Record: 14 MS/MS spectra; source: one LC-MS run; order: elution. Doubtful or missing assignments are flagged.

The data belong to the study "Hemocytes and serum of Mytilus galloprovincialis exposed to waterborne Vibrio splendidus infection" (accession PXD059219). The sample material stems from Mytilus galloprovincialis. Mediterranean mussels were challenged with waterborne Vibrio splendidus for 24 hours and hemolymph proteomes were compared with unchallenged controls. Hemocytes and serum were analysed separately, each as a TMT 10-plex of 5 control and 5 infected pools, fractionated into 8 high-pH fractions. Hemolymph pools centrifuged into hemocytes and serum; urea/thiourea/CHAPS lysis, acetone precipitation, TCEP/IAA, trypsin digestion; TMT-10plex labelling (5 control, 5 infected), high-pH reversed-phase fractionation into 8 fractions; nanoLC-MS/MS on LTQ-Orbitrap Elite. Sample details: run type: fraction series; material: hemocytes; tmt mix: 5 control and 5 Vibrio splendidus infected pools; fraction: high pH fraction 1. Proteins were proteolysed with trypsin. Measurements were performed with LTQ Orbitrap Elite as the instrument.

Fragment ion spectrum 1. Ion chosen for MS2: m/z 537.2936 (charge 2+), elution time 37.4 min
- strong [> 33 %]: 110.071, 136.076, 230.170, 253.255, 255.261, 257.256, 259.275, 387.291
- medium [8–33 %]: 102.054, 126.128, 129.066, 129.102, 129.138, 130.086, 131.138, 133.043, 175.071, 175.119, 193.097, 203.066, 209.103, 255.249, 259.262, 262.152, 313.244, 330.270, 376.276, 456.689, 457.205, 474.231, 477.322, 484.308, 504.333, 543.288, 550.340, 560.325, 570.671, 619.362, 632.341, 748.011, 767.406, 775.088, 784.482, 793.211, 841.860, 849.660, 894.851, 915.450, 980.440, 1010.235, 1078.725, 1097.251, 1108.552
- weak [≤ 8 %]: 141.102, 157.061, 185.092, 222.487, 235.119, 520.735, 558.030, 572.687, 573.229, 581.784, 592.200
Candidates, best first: none found

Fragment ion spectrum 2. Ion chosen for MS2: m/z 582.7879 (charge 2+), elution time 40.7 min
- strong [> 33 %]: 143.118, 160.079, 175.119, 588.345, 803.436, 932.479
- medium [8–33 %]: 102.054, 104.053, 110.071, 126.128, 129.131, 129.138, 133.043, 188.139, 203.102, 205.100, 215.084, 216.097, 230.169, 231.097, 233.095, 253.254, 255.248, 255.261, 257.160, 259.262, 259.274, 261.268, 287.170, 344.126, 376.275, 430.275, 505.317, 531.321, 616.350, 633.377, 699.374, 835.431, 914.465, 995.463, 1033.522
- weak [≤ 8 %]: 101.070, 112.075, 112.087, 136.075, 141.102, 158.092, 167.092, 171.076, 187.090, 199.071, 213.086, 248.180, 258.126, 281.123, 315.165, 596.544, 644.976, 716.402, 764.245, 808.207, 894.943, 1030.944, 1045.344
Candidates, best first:
1. MTESQGTGVVR - 99%
Peak assignments:
Q immonium 101.07
E immonium 102.05
M immonium 104.05
R-NH3 immonium 112.09
y1-NH3 158.09
y1 175.12
a2 205.10
b2-H2O 215.08
int(GTG) 216.10
b2 233.10
y2-NH3 257.16
int(GTGV) 315.17
b3-H2O 344.13
y4 430.28
y5 531.32
y6 588.35
y7-NH3 699.37
y7 716.40
y8 803.44
y9-H2O 914.47
y9 932.48
y10 1033.52

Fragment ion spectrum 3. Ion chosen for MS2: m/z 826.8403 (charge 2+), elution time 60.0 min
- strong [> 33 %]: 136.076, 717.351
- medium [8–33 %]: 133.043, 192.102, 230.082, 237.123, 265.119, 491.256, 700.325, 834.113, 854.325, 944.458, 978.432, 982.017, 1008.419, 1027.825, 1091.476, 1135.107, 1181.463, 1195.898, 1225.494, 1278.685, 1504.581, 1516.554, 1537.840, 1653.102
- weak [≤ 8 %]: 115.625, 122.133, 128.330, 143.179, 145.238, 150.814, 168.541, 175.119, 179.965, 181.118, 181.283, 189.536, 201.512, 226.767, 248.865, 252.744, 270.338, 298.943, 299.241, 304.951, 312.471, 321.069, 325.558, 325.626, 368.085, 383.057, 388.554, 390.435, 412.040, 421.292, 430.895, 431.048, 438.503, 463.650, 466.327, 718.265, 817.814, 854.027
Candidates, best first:
1. YTYSC[Carbamidomethyl]C[Carbamidomethyl]TPESTQR - 85%
Peak assignments:
C(cam) immonium 133.04
Y immonium 136.08
y1 175.12
a2 237.12
b2 265.12
y4 491.26
y6-NH3 700.33
y6 717.35
y8 978.43
y10 1225.49

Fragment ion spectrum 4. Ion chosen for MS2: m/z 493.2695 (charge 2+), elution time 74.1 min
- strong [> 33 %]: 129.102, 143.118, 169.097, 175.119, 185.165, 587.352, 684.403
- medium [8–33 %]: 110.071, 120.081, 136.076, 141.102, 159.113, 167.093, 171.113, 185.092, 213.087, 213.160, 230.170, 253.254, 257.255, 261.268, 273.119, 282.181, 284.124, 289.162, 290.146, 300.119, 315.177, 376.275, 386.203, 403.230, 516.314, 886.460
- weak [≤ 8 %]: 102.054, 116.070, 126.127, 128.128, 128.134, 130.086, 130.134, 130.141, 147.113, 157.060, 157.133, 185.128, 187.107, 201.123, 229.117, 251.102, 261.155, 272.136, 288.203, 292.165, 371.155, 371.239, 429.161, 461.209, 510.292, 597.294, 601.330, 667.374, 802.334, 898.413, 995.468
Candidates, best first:
1. VSDPAILDR - 99%
Peak assignments:
int(AI-CO) 157.13
a2 159.11
b2-H2O 169.10
y1 175.12
int(DP-CO) 185.09
int(AI) 185.13
b2 187.11
int(LD-CO) 201.12
int(DP) 213.09
int(LD) 229.12
y2-H2O 272.14
y2-NH3 273.12
int(PAI) 282.18
b3-H2O 284.12
y2 290.15
int(SDP) 300.12
int(SDPA) 371.16
y3-NH3 386.20
y3 403.23
int(PAILD) 510.29
y4 516.31
y5 587.35
y6-NH3 667.37
y6 684.40
y8 886.46

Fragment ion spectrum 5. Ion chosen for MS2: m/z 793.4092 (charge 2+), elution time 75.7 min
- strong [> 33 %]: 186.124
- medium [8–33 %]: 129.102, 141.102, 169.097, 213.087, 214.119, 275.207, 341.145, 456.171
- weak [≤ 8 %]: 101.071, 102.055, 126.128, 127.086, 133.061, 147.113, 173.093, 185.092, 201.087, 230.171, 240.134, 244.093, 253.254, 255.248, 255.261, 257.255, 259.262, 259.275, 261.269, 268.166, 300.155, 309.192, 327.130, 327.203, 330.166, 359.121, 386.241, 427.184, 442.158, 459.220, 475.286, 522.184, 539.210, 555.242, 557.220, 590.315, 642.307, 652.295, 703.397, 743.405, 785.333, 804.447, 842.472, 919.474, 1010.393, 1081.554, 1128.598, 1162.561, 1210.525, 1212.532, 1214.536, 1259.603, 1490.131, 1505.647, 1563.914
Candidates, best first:
1. NVLPDQDTLDAEKK - 99%
Peak assignments:
Q immonium 101.07
E immonium 102.06
y1-H2O 129.10
y1 147.11
int(AE-CO) 173.09
int(PD-CO) 185.09
a2 186.12
int(AE) 201.09
int(PD) 213.09
b2 214.12
int(DQ) 244.09
y2 275.21
int(LDA) 300.16
b3-H2O 309.19
b3 327.20
int(DTL) 330.17
int(PDQ) 341.15
int(DQD) 359.12
y3-H2O 386.24
int(PDQD) 456.17
y4 475.29
int(PDQDT) 557.22
y5 590.32
y6 703.40
y7 804.45
y8 919.47
y10 1162.56
y11 1259.60

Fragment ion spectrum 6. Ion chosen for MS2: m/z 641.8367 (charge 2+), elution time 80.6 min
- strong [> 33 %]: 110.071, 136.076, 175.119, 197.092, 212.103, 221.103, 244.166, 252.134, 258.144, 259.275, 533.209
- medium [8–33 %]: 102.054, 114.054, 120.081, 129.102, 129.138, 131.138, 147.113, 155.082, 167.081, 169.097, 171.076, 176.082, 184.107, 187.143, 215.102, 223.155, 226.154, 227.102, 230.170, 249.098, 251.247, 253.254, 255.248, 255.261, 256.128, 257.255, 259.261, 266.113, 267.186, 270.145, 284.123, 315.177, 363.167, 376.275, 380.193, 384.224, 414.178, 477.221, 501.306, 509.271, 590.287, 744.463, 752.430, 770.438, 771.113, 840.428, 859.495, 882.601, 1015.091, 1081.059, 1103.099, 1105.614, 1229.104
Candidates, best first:
1. [Acetyl]-ATSPNPATVGTPK - 85%
Peak assignments:
b1 114.05
y1-H2O 129.10
y1 147.11
b2-H2O 197.09
b2 215.10
y2-H2O 226.15
y2 244.17
b3-H2O 284.12
y4-H2O 384.22
y5 501.31
y8-H2O 752.43
y8 770.44

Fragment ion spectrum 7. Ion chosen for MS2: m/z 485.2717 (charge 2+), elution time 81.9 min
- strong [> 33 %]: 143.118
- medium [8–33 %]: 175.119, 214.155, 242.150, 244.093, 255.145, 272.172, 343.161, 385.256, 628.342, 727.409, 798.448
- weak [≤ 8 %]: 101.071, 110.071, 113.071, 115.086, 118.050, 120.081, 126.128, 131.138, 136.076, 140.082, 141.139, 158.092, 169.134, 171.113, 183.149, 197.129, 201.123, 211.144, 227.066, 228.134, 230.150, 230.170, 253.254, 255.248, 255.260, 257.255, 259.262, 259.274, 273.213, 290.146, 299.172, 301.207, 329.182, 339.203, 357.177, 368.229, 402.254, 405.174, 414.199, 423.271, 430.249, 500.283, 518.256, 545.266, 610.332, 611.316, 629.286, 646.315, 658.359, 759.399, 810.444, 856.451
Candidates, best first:
1. IPIQIDDR - 90%
Peak assignments:
Q immonium 101.07
y1-NH3 158.09
y1 175.12
a2 183.15
b2 211.14
y2 290.15
y3 405.17
y4 518.26
y5-NH3 629.29
y5 646.32
y6 759.40
y7 856.45

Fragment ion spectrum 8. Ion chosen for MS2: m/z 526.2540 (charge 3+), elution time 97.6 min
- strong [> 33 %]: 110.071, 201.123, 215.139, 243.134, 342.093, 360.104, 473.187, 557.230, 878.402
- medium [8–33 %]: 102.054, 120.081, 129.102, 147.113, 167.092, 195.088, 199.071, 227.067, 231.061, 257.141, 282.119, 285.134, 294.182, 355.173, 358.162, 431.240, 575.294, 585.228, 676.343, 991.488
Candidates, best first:
1. LEDDIISDTSGHFK - 99%
Peak assignments:
E immonium 102.05
H immonium 110.07
F immonium 120.08
y1-H2O 129.10
y1 147.11
int(GH-CO) 167.09
int(GH) 195.09
int(IS) 201.12
a2 215.14
int(DD) 231.06
b2 243.13
int(HF-CO) 257.14
int(SGH) 282.12
int(HF) 285.13
y2 294.18
int(EDD-H2O) 342.09
b3 358.16
int(EDD) 360.10
y3 431.24
b4 473.19
y5 575.29
y6 676.34
y8 878.40
y9 991.49

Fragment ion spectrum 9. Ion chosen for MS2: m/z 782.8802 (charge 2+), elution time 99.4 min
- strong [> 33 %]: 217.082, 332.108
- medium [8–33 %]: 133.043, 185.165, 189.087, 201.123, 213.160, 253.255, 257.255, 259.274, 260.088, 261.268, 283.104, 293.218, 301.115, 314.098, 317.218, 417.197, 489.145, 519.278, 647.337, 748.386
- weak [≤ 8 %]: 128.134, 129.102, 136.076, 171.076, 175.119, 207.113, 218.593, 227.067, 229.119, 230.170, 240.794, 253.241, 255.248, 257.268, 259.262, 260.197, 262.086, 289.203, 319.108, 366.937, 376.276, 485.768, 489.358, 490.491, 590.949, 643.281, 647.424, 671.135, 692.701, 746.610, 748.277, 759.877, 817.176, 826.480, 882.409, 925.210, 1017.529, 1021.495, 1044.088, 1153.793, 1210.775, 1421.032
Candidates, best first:
1. SEDIVLC[Carbamidomethyl]TGASDGIK - 98%
Peak assignments:
y1-H2O 129.10
C(cam) immonium 133.04
a2 189.09
b2 217.08
int(SDG) 260.09
y2 260.20
b3-H2O 314.10
y3 317.22
int(C[Carbamidomethyl]TG) 319.11
b3 332.11
y5 519.28
y7 647.34
y8 748.39
y10 1021.50

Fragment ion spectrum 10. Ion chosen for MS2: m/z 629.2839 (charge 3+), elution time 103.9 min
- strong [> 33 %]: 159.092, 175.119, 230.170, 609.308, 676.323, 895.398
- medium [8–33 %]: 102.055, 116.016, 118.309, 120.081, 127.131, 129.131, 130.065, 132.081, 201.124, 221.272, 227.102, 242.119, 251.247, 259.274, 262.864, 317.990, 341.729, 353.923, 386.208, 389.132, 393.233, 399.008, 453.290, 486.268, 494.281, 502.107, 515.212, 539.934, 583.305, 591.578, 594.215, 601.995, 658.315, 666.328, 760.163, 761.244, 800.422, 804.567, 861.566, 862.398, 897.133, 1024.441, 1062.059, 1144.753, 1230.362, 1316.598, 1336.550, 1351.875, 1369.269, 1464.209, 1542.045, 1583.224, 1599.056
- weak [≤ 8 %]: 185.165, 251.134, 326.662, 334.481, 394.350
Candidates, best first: unassigned

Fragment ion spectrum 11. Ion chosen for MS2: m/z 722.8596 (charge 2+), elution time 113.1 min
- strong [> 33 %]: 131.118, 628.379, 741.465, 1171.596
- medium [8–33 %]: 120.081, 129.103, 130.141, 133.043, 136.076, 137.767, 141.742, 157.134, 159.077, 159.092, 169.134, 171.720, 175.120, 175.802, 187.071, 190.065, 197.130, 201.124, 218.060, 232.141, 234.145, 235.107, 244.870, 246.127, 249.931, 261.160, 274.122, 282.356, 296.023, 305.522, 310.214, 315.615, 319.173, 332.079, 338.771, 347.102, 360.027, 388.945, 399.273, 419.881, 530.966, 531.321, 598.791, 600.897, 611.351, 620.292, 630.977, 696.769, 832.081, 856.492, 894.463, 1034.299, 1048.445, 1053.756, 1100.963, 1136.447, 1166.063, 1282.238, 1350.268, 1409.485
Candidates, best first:
1. LC[Carbamidomethyl]GEEDIPVLSGR - 99%
Peak assignments:
C(cam) immonium 133.04
y1 175.12
y2 232.14
a2 246.13
b2 274.12
int(IPV) 310.21
y3 319.17
int(C[Carbamidomethyl]GE) 347.10
y5 531.32
y6-NH3 611.35
y6 628.38
y7 741.47
y8 856.49
y11 1171.60

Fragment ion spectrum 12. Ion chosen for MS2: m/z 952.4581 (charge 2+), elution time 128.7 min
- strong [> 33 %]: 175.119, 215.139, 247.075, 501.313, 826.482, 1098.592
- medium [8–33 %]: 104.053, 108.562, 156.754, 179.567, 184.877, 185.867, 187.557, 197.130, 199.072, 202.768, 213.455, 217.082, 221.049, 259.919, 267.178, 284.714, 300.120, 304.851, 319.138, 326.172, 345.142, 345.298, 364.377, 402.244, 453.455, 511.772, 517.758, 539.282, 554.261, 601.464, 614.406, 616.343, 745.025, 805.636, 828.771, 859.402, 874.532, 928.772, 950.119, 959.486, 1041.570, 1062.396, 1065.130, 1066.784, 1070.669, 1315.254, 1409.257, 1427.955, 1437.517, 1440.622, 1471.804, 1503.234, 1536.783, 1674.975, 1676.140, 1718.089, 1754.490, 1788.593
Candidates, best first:
1. ELMDTTDGTNPIDVNLR - 90%
Peak assignments:
M immonium 104.05
y1 175.12
a2 215.14
int(PID) 326.17
y3 402.24
y4 501.31
int(PIDVN) 539.28
y5 616.34
y7 826.48
y9 1041.57
y10 1098.59

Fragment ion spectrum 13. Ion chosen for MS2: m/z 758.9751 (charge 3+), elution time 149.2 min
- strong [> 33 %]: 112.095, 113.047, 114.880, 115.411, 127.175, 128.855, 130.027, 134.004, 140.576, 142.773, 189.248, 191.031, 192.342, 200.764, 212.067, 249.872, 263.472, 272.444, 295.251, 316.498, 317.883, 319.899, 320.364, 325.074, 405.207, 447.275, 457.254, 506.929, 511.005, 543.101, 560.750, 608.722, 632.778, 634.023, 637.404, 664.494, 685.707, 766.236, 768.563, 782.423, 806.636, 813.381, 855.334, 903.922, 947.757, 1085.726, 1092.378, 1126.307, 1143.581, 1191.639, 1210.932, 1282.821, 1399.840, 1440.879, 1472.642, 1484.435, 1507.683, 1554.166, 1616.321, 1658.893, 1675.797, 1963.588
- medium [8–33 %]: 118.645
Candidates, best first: none found

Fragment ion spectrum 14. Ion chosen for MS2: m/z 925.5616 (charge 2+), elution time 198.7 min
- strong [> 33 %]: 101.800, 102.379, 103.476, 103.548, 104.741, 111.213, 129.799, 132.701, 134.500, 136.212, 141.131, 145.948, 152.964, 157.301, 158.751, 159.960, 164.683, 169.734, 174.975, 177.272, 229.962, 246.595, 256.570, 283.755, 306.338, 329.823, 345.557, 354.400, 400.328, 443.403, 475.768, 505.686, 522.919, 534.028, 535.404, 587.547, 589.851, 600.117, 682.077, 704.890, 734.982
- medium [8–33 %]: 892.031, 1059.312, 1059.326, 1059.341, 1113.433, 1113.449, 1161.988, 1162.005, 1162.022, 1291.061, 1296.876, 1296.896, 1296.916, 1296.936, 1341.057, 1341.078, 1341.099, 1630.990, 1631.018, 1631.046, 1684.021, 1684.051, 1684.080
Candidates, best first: no reliable match